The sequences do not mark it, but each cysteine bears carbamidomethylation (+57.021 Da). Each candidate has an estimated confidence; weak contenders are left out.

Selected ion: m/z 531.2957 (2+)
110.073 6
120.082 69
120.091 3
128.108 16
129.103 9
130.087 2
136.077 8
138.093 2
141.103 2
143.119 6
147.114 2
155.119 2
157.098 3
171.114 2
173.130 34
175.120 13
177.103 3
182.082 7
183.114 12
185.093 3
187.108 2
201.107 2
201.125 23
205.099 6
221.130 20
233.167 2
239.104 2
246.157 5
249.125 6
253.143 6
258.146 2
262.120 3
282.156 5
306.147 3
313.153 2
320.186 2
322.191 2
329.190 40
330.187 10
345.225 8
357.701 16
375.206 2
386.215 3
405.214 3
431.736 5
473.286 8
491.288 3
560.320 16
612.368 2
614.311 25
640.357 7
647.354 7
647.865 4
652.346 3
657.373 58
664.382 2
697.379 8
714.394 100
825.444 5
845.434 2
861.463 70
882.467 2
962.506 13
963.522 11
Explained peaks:
175.120 y1 +R
246.157 y2 +A
345.225 y3 +V
473.286 y4 +Q
560.320 y5 +S
657.373 y6 +P
329.190 y6 2+
714.394 y7 +G
357.701 y7 2+
861.463 y8 +F
962.506 y9 +T
201.125 b2 +VT
405.214 b4 +FG
320.186 y6-H2O 2+
183.114 b2-H2O
330.187 b3-H2O
173.130 a2
143.119 internal-VA-CO
157.098 internal-PS-CO
171.114 internal-VA
177.103 internal-FG-CO
185.093 internal-PS
205.099 internal-FG
221.130 internal-TF-CO
249.125 internal-TF
306.147 internal-TFG
313.153 internal-PSQ
120.082 immonium F
Leading candidate: VTFGPSQVAR
Match probability: 0.99
Formula: C47H76N14O14
Monoisotopic mass: 1060.5665 Da
Precursor error: +9.7 ppm
Share of listed intensity explained: 76%
Neutral mass: 1060.577 Da
Stretches of unproven order: none

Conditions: Taxonomy: Homo sapiens. Fragment ions were generated by HCD.